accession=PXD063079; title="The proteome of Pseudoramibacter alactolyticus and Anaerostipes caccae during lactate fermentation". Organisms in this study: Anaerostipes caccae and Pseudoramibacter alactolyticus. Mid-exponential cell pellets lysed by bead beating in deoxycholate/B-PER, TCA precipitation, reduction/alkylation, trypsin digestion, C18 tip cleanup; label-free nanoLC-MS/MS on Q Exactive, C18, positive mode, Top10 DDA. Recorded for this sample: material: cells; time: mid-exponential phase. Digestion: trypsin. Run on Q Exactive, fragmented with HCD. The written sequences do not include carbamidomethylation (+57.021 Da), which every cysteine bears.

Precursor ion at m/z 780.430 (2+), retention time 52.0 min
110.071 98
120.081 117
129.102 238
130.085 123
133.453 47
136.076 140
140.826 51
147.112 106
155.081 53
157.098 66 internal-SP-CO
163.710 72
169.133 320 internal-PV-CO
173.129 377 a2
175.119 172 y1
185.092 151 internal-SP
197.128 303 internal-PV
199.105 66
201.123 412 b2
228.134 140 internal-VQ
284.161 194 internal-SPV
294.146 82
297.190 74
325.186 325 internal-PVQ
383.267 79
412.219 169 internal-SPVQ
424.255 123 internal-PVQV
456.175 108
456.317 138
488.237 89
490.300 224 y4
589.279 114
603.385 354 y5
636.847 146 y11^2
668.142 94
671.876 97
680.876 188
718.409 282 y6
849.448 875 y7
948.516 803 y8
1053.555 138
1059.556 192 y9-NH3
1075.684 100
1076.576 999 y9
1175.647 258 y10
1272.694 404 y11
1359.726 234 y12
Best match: SLSPVQVMDLTITR
Confidence: 99%
Calculated mass: 1558.8389 Da; Matched intensity: 76%; Cleavages seen: 10 of 13; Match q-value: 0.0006; Protein: CRISPR-associated protein, Csd2 family (HMP0721_1579, E6MI46); Observed mass: 1558.845 Da; Residues the ladder does not order: S1-L2, T11-T13